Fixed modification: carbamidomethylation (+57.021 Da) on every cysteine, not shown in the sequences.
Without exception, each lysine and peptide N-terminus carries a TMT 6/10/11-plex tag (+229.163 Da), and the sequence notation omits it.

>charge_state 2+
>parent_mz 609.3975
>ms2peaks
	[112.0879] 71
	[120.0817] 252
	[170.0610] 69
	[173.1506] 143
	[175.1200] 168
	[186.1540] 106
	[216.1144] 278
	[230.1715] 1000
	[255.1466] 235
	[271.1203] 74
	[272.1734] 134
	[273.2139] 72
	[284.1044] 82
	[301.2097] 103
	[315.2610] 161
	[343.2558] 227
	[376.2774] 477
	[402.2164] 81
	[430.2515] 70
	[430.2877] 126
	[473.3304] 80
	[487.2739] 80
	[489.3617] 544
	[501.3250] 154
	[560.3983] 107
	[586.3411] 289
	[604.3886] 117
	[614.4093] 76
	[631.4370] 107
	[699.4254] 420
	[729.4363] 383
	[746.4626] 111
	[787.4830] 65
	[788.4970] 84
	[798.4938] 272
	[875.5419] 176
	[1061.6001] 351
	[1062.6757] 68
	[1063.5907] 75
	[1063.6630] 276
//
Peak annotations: 376.2774 = y1 | 489.3617 = y2 | 604.3886 = y3 | 875.5419 = y6 | 343.2558 = b1 | 430.2877 = b2 | 501.3250 = b3 | 614.4093 = b4 | 729.4363 = b5 | 315.2610 = a1 | 473.3304 = a3 | 230.1715 = cleaved tag
Sequence: LSAIDIK
Conf.: 99%
PTMs: only the fixed ones; Chemical formula: C50[13C]8H102N10[15N]2O15; Calculated monoisotopic mass: 1216.7797 Da; Error: +0.6 ppm; Matched intensity: 45%; Bonds covered: 6 of 6; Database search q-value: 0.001; Observed mass: 1216.780 Da

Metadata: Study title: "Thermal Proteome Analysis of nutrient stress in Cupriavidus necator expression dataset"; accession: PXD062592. The sample comes from Cupriavidus necator H16. Experimental condition: strain: H16; material: cells. Cleavage enzyme: trypsin. The instrument in this experiment was Q Exactive. Note that fragments of known charge are reported as if singly charged.